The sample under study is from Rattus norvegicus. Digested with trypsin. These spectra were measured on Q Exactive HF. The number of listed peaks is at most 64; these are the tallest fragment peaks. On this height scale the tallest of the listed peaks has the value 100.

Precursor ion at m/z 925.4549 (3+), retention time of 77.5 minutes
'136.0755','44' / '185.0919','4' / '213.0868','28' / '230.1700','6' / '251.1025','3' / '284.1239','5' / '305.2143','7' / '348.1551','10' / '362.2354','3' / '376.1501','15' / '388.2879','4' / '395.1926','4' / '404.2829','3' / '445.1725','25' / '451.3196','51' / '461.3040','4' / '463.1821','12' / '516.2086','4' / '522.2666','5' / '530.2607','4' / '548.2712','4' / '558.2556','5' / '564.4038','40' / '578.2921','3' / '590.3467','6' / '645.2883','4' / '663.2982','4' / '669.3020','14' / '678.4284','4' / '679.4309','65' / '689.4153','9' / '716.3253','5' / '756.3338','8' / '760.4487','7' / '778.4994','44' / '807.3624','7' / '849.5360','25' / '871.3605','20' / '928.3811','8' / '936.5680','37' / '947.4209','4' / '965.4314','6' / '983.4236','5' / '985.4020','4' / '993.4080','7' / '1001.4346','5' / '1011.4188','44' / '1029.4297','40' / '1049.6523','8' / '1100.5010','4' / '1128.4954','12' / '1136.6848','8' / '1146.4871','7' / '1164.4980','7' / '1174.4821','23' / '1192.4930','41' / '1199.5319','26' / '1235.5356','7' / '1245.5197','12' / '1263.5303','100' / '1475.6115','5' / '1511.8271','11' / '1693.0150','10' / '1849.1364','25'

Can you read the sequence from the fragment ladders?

Since the precursor at m/z 925.4549 has charge 3+, its neutral mass is 2773.343 Da.

y ladder, starting at 19.018 for water plus a proton, read from the C-terminus:
y1 451.3196: +432.3018 = K(+304.21)
y2 564.4038: +113.0842 = L/I
y3 679.4309: +115.0271 = D
y4 778.4994: +99.0685 = V
y5 849.5360: +71.0366 = A
y6 936.5680: +87.0320 = S
y7 1049.6523: +113.0843 = L/I
y8 1136.6848: +87.0325 = S
y 1511.8271: +375.1423 = a gap, left open
From the last y ion to the intact peptide (MH+): 1262.52 = a gap, left open

Beginning at a proton (1.007), read the b ions from the N-terminus:
b1 362.2354: +361.2281 = G with the terminal +304.21
b2 522.2666: +160.0312 = C(+57.02)
b3 669.3020: +147.0354 = M(+15.99)
b4 756.3338: +87.0318 = S
b5 871.3605: +115.0267 = D
b6 928.3811: +57.0206 = G
b7 1029.4297: +101.0486 = T
b8 1192.4930: +163.0633 = Y
b9 1263.5303: +71.0373 = A
b11 1475.6115: +212.0812 = a mass that would fit D + P

Between the cleavages of b 1475.6115 and y 1136.6848, by the precursor mass: 163.06 = Y

Putting the steps together: [+304.2071]-GC[+57.0215]M[+15.9949]SDGTYA{212.0812}YSLSAVDLK[+304.2071]. This is not a full sequence. L stands for leucine or isoleucine, which have the same mass.

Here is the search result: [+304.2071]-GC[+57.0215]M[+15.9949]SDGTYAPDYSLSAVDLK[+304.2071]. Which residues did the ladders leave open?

PD accounts for the 212.0812 gap (calc. 212.080).
The whole peptide comes to 2773.344 Da, against 2773.343 measured.

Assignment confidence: 99%
Annotated peaks:
136.0755  immonium Y
185.0919  int(PD-CO)
213.0868  int(PD)
251.1025  int(YS)
284.1239  int(APD)
305.2143  whole tag
362.2354  b1
376.1501  int(PDY)
451.3196  y1
463.1821  int(PDYS)
522.2666  b2
564.4038  y2
663.2982  int(PDYSLS)
669.3020  b3
679.4309  y3
756.3338  b4
778.4994  y4
807.3624  b5-CH4SO
849.5360  y5
871.3605  b5
928.3811  b6
936.5680  y6
965.4314  b7-CH4SO
1001.4346  a7
1011.4188  b7-H2O
1029.4297  b7
1049.6523  y7
1128.4954  b8-CH4SO
1136.6848  y8
1164.4980  a8
1174.4821  b8-H2O
1192.4930  b8
1199.5319  b9-CH4SO
1235.5356  a9
1245.5197  b9-H2O
1263.5303  b9
1475.6115  b11
1511.8271  y11